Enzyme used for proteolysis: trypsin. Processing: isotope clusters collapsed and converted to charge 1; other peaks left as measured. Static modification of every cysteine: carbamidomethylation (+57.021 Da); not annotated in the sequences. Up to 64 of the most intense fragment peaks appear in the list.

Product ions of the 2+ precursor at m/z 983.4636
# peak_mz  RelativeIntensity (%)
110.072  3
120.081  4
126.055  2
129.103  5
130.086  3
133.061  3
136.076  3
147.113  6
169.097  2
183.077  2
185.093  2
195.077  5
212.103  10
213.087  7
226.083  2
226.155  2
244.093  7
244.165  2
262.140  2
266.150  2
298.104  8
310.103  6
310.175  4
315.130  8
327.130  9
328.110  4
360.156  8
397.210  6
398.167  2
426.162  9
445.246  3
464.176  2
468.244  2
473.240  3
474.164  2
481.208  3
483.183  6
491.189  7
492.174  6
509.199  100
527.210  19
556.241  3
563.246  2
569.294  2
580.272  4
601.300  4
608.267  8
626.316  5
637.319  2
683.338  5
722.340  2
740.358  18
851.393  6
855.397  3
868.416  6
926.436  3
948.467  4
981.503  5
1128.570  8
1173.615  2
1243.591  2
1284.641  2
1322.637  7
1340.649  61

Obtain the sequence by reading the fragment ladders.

Since the precursor at m/z 983.4636 has charge 2+, its neutral mass is 1964.913 Da.

y series read C-terminus first; origin at water plus a proton (19.018):
y1 147.113: +128.095 = K
y2 310.175: +163.062 = Y
y3 397.210: +87.035 = S
y4 468.244: +71.034 = A
y5 569.294: +101.050 = T
y6 626.316: +57.022 = G
y7 683.338: +57.022 = G
y8 740.358: +57.020 = G
y9 868.416: +128.058 = Q
y10 981.503: +113.087 = L/I
y11 1128.570: +147.067 = F
y12 1243.591: +115.021 = D
y13 1340.649: +97.058 = P
End of the y ladder to MH+: 625.27 = residues not identified by this step

From the N-terminus, the b series, with one proton (1.007) as its origin:
b ion 183.077: +182.070 = residues not identified by this step
b ion 298.104: +115.027 = D
b ion 426.162: +128.058 = Q
b ion 527.210: +101.048 = T

Across the two ladders, b 527.210 to the complement of y 1340.649: 99.07 = V

Combined: <gap 182.070>DQTVPDFLQGGGTASYK. These steps give only the mass of each gap. Mass does not tell L from I, so L stands for either.

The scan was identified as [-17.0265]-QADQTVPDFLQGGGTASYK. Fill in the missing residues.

182.070 = [-17.0265]-QA (calculated 182.069)
The peptide's calculated mass is 1964.912 Da.

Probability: 99%
Fragment annotation: {"y1": 147.113, "y2": 310.175, "y3": 397.210, "y4": 468.244, "y5": 569.294, "y6": 626.316, "y7": 683.338, "y8": 740.358, "y9": 868.416, "y10": 981.503, "y11": 1128.570, "y12": 1243.591, "y13": 1340.649, "b2": 183.077, "b3": 298.104, "b4": 426.162, "b5": 527.210, "y1-H2O": 129.103, "y1-NH3": 130.086, "y8-H2O": 722.340, "y9-NH3": 851.393, "y13-H2O": 1322.637, "b5-H2O": 509.199, "b6-H2O": 608.267, "a4": 398.167, "internal-PD-CO": 185.093, "internal-PD": 213.087, "internal-DQ": 244.093, "internal-ADQ": 315.130, "internal-PDF": 360.156, "internal-PDFL": 473.240, "internal-PDFLQ": 601.300, "immonium F": 120.081, "immonium Y": 136.076}